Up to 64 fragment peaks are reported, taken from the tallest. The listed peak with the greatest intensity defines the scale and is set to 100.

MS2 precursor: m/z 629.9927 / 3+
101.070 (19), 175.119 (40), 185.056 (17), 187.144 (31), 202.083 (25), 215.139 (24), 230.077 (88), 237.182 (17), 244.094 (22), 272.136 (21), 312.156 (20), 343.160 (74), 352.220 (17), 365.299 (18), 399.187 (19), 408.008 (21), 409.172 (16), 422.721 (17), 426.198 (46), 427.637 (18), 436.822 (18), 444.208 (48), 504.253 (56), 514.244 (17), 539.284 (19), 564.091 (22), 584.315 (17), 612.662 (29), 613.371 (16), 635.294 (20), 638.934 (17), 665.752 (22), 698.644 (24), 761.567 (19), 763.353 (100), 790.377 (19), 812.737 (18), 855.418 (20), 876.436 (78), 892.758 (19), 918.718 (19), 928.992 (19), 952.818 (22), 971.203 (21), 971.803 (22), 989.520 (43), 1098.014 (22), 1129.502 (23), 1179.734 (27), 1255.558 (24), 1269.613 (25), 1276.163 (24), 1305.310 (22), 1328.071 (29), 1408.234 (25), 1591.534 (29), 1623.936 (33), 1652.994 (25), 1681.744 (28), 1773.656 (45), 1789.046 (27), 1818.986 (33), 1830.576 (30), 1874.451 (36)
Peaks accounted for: 175.119 = y1, 504.253 = y5, 635.294 = y6, 763.353 = y8, 876.436 = y9, 989.520 = y10, 230.077 = b2, 343.160 = b3, 444.208 = b4, 272.136 = y2-NH3, 426.198 = b4-H2O, 539.284 = b5-H2O, 202.083 = a2, 101.070 = imm. Q
Best candidate: NDLTIDQVILGAMGGTNR
Confidence in the match: 99%
Monoisotopic mass: 1886.9520 Da; Explained intensity: 37%; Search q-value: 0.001; Source protein: Metalloendopeptidase (MGAL_10B038792, A0A8B6CNH6); Position in protein: 50-67

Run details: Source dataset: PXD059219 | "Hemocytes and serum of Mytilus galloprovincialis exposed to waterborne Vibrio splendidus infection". Sample: Mytilus galloprovincialis. Sample conditions: run type: fraction series; material: hemocytes; tmt mix: 5 control and 5 Vibrio splendidus infected pools; fraction: high pH fraction 5. Digested with trypsin. Measurements were performed with LTQ Orbitrap Elite as the instrument.